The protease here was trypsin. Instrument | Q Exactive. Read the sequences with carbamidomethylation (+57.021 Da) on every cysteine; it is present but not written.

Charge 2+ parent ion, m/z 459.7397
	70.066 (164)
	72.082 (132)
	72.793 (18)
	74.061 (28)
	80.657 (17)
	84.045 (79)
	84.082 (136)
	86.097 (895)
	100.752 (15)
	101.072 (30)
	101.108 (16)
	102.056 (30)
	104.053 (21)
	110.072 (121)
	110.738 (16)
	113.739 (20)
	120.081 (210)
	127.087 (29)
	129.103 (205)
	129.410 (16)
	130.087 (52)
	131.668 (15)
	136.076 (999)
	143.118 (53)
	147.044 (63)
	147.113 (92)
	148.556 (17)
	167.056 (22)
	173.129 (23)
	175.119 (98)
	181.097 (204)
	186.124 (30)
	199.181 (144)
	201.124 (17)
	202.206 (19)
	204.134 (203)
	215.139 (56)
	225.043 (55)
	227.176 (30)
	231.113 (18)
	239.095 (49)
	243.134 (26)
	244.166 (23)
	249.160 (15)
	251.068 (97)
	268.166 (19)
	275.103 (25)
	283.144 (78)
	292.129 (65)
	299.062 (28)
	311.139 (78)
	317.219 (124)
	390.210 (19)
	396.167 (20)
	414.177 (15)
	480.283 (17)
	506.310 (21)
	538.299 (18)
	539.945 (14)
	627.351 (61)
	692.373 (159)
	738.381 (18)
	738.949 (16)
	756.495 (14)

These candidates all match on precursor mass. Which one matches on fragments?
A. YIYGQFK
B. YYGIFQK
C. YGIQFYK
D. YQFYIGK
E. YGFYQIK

Answer: D

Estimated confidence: 98%
What each peak is: 84.045 is imm(Q-NH3) | 84.082 is imm(K-NH3) | 86.097 is imm(L/I) | 101.072 is imm(Q) | 101.108 is imm(K) | 120.081 is imm(F) | 129.103 is y1-H2O | 130.087 is y1-NH3 | 136.076 is imm(Y) | 147.113 is y1 | 186.124 is y2-H2O | 204.134 is y2 | 275.103 is b2-NH3 | 283.144 is internal-FY-CO | 292.129 is b2 | 311.139 is internal-FY | 317.219 is y3 | 480.283 is y4 | 627.351 is y5 | 738.381 is y6-NH3